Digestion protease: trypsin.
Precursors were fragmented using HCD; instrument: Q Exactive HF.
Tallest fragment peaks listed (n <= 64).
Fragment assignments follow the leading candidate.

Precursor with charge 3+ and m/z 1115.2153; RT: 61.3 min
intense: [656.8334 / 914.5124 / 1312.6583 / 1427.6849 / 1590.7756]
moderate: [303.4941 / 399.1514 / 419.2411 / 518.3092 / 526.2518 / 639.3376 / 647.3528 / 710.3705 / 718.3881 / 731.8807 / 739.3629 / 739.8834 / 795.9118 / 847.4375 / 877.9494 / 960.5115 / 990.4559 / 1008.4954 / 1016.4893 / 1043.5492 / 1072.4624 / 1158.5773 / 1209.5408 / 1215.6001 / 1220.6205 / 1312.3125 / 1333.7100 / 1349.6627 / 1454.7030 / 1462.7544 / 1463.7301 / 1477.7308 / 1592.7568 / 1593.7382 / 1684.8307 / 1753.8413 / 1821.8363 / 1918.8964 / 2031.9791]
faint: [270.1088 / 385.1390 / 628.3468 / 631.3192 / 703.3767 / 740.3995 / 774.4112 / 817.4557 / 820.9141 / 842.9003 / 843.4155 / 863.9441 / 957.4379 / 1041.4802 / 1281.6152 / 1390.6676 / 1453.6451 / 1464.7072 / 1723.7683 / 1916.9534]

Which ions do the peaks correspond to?
1312.6583 y12
914.5124 y8
1427.6849 y13
656.8334 y12++
2031.9791 b17
1043.5492 y9
419.2411 y3
960.5115 b9
399.1514 internal PGDE
518.3092 y4
795.9118 b14++
718.3881 y6
1016.4893 b17++
1462.7544 b13
1215.6001 y11
639.3376 b6
1158.5773 y10
1220.6205 b11
647.3528 y5
731.8807 b13++
1333.7100 b12
1454.7030 b26-NH3++
526.2518 internal PVEEA
270.1088 internal DPG
1916.9534 b16
817.4557 y7

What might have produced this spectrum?
IPVEEALAHPYLEQYYDPGDEPVAEVPFR
ID confidence: 0.99

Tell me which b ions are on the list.
b6, b9, b11, b12, b13, b14, b16 and b17.